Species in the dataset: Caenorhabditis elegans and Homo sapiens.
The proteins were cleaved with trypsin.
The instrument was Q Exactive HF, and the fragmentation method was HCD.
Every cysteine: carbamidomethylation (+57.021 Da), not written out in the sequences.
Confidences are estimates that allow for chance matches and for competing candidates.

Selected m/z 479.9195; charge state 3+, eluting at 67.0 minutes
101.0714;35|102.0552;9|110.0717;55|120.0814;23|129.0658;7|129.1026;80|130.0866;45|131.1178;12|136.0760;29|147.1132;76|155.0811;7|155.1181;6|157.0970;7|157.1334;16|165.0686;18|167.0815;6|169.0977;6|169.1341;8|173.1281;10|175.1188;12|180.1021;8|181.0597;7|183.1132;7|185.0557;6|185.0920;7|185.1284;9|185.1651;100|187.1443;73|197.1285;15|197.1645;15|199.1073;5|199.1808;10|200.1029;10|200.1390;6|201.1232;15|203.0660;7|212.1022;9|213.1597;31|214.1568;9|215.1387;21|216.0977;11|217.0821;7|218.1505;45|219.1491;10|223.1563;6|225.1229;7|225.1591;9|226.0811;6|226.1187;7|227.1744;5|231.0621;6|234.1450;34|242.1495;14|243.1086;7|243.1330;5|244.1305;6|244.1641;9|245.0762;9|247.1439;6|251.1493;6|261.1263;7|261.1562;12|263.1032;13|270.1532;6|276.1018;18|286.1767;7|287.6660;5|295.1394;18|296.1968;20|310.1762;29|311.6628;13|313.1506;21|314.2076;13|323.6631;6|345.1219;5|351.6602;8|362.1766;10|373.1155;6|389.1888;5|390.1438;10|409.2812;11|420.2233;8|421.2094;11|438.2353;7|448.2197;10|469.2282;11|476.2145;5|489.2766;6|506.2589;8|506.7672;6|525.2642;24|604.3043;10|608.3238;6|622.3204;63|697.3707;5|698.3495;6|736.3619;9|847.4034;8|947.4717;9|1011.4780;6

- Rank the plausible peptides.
  IVTIM[+15.9949]QNPSQYK [almost certain, 99%]

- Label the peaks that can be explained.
  y1: 147.1132
y2: 310.1762
y3: 438.2353
y4: 525.2642
y5: 622.3204
y5^2+: 311.6628
y6: 736.3619
b2: 213.1597
b3: 314.2076
y1-18: 129.1026
y1-17: 130.0866
y3-18: 420.2233
y3-17: 421.2094
y5-18: 604.3043
b3-18: 296.1968
b4-18: 409.2812
a2: 185.1651
int(PSQ-18): 295.1394
int(PSQ): 313.1506
int(TIM[+15.9949]): 362.1766
int(M[+15.9949]QN): 390.1438
int(PSQY): 476.2145
imm. Q: 101.0714
imm. Y: 136.0760

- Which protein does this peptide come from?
  Small ribosomal subunit protein uS13 (rps-18, O18240, Caenorhabditis elegans), residues 67 to 78.

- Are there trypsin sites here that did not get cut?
  No missed sites.

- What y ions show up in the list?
  y1, y2, y3, y4, y5 and y6.

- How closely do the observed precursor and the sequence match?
  The error is +2.3 ppm relative to the theoretical m/z of 479.9184.